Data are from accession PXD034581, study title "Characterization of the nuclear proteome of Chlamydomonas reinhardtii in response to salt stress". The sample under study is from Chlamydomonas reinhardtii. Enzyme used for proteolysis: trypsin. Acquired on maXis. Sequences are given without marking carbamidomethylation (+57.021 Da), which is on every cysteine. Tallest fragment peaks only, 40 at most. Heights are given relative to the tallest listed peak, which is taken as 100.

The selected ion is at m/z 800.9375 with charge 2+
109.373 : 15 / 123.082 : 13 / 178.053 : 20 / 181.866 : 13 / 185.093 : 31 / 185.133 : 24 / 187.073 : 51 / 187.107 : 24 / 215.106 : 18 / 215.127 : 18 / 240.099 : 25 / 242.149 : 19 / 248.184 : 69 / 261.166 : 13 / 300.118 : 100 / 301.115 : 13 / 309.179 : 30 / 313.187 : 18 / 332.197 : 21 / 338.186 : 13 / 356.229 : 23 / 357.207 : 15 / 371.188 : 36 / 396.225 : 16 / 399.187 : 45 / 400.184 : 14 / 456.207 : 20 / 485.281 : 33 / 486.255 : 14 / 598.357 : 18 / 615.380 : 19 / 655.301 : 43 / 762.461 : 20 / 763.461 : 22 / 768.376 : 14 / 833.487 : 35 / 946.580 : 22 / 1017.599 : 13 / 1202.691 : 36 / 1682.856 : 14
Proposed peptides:
  (+42.01)-AADVGQALAFLQQVK (confidence 0.99)
Modifications: acetylation on the N-terminus; Monoisotopic mass: 1599.8621 Da; Intensity explained: 60%; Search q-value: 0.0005; Stretches of unproven order: A1-A2, L11-K15
What each peak is: b3 300.118, AD internal 187.073, b4 399.187, b7 655.301, y11 1202.691, y7 833.487, y4-NH3 485.281, b2 185.093, y3-H2O 356.229, y8 946.580, LAF internal 332.197, b5 456.207, y6 762.461, LQ internal 242.149, y5 615.380, QAL internal 313.187, y5-NH3 598.357, y3-NH3 357.207, b8 768.376, DVGQ internal 400.184, y9 1017.599